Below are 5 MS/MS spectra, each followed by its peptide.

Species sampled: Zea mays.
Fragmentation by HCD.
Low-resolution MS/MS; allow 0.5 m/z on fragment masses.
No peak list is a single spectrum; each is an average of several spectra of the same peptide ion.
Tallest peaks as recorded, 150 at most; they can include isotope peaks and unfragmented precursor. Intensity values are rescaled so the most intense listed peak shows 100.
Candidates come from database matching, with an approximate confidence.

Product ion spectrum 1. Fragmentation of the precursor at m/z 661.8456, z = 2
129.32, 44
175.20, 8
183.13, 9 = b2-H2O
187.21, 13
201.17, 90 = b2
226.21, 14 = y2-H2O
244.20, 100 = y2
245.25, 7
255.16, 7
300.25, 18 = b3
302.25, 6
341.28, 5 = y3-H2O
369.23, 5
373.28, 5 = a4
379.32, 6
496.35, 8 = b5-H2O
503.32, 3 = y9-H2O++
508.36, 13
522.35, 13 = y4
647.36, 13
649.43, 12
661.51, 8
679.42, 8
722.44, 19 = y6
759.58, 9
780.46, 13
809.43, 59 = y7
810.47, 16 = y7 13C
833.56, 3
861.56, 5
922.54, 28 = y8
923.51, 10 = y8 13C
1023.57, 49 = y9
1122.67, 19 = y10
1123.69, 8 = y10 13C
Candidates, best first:
  SLVTLSAEYDPK, 0.99
Chemical formula: C59H95N13O21
Residues whose order the peaks leave open: S1-L2, A7-E8, Y9-D10, P11-K12

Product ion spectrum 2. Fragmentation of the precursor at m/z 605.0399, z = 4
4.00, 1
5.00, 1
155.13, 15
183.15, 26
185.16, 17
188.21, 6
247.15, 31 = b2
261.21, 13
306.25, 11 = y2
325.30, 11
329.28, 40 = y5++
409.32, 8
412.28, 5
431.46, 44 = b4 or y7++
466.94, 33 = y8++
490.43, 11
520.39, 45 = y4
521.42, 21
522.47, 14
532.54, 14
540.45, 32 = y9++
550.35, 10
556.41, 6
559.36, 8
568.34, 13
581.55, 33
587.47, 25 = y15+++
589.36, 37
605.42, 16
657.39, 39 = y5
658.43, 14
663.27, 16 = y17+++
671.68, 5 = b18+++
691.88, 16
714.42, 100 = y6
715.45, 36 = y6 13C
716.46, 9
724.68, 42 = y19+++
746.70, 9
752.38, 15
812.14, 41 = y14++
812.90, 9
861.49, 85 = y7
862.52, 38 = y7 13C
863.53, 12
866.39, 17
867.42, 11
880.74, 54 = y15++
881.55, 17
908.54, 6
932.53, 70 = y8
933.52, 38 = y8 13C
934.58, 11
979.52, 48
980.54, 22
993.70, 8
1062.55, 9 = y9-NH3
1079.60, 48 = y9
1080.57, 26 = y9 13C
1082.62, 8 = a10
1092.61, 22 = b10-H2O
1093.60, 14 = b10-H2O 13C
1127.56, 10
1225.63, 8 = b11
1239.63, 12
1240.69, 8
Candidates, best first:
  VM[Oxidation]LANLHGEEDIFAFGHDVMR, 0.99
Chemical formula: C106H161N29O32S2
Residues whose order the peaks leave open: V1-M2, L3-A4, N5-L6, G8-D11, M20-R21

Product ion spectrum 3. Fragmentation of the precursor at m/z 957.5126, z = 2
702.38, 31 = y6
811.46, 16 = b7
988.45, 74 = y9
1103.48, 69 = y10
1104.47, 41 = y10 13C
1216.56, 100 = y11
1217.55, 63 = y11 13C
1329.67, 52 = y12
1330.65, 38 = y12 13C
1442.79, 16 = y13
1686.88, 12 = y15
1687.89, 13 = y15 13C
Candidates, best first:
  VKDELILDGNDVELVSR, 0.90
Chemical formula: C82H140N22O30
Residues whose order the peaks leave open: V1-K2, D3-E4, G9-D11, V12-R17

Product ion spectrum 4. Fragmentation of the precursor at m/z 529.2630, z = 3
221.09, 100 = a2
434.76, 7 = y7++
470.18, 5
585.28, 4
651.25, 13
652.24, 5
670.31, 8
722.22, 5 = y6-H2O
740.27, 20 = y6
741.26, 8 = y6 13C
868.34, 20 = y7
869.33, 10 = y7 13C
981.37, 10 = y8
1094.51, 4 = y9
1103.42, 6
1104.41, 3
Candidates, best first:
  TFQDLLKDEYDAK, 0.90
Chemical formula: C71H108N16O25
Residues whose order the peaks leave open: T1-D4, D8-K13

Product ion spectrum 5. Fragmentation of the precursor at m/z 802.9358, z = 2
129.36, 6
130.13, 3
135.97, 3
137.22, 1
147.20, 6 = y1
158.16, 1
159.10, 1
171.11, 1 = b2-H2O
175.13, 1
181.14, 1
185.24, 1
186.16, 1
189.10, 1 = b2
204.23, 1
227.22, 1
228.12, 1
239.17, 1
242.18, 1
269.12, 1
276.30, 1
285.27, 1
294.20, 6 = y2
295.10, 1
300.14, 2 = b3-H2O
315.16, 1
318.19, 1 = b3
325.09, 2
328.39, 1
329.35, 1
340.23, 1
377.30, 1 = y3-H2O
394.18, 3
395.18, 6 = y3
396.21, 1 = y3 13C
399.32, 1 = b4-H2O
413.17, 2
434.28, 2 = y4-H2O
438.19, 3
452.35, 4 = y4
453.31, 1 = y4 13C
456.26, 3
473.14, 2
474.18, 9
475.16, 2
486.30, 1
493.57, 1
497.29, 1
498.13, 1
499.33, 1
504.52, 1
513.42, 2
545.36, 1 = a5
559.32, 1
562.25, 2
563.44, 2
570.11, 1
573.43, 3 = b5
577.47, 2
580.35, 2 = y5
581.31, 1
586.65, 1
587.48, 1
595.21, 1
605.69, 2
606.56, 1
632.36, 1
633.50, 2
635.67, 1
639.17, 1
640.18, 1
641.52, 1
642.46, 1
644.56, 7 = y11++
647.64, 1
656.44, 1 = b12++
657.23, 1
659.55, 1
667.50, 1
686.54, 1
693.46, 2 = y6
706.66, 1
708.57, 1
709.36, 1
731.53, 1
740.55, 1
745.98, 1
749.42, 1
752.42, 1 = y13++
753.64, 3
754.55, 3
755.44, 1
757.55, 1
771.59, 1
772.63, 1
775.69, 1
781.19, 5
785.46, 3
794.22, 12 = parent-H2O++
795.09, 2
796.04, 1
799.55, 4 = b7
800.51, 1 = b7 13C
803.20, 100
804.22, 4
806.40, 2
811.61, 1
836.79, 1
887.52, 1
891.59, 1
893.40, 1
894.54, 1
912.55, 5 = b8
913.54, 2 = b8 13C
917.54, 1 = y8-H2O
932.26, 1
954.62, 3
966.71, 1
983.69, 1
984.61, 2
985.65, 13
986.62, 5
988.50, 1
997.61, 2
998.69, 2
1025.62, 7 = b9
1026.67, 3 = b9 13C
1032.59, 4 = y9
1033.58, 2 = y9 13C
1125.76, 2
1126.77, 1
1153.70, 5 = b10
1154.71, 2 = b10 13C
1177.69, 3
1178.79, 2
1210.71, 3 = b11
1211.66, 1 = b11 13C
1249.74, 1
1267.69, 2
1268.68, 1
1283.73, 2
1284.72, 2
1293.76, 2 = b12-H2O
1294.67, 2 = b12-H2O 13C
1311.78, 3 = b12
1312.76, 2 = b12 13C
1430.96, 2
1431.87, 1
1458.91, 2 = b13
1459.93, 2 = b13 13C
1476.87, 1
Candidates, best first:
  TSEVRPELLQGTFK, 0.99
Chemical formula: C71H117N19O23
Residues whose order the peaks leave open: V4-R5, P6-E7